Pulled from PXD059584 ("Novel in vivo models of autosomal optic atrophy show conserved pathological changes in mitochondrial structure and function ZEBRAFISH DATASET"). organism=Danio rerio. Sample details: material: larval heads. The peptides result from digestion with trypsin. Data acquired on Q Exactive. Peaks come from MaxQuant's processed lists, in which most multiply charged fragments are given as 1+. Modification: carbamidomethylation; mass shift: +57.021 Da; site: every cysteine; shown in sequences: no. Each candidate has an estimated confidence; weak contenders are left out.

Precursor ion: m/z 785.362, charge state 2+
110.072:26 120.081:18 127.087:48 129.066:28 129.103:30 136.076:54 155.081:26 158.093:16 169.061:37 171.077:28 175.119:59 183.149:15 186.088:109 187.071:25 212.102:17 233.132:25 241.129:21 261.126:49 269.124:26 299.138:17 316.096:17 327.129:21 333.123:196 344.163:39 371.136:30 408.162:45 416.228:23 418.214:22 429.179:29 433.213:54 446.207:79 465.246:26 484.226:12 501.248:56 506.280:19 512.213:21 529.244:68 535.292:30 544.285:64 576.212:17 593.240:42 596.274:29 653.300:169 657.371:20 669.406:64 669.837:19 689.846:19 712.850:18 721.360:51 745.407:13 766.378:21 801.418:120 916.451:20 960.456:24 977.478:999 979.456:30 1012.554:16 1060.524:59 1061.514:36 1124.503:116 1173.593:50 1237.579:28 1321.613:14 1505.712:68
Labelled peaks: y1 +R = 175.119 | y4 +GSN = 433.213 | y5 +Y = 596.274 | y6 +G = 653.300 | y7 +I = 766.378 | y9 +PN = 977.478 | y10 +M(ox) = 1124.503 | y11 +L = 1237.579 | b2 +GQ = 186.088 | b3 +M(ox) = 333.123 | b4 +L = 446.207 | b5 +M(ox) = 593.240 | y9-NH3 = 960.456 | y11-CH4SO = 1173.593 | b2-NH3 = 169.061 | b3-CH4SO = 269.124 | b3-NH3 = 316.096 | b4-NH3 = 429.179 | b5-CH4SO = 529.244 | b5-NH3 = 576.212 | a2 = 158.093 | a4 = 418.214 | int(PN) = 212.102 | int(M(ox)L-CO) = 233.132 | int(M(ox)L) = 261.126 | int(M(ox)LM(ox)) = 408.162 | Imm-Y = 136.076
Best candidate: GQM(ox)LM(ox)PNIGYGSNR
Chance of being right: 99%
Molecular formula: C64H104N20O22S2
Theoretical neutral mass: 1568.7075 Da
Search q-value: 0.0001
Measured neutral mass: 1568.709 Da